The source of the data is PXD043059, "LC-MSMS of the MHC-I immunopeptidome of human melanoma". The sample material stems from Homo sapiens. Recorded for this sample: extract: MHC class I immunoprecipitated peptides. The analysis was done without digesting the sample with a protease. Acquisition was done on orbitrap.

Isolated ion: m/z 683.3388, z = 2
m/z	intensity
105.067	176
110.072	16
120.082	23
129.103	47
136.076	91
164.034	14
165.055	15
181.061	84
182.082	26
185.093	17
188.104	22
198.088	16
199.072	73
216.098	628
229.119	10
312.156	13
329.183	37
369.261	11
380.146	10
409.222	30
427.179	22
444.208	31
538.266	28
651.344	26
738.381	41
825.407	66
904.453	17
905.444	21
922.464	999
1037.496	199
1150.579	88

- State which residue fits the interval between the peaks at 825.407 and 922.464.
  The gap amounts to 97.057; the matching residue is proline (P) at residue mass 97.053.

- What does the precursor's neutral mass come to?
  By the relation M = (m/z − 1.00728) × 2, M is 1364.663 Da.

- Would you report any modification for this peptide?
  No.

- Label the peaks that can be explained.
  y1 +Y 182.082, y3 +RA 409.222, y4 +E 538.266, y5 +I 651.344, y6 +S 738.381, y7 +S 825.407, y8 +P 922.464, y9 +D 1037.496, y10 +I 1150.579, b2 +SQ 216.098, b3 +I 329.183, b4 +D 444.208, y8-H2O 904.453, y8-NH3 905.444, b2-H2O 198.088, b2-NH3 199.072, b3-NH3 312.156, b4-NH3 427.179, a2 188.104, PS internal 185.093, ID internal 229.119, imm(Y) 136.076

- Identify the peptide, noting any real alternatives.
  {"SQIDPSSIERAY": "firm"}

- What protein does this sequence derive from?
  Histone acetyltransferase p300 (EP300, Q09472), residues 457 to 468.

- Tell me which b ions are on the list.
  b2, b3 and b4.

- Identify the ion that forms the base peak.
  The peak at m/z 922.464 comes from y8, that is, the last 8 residues (PSSIERAY), charge 1+.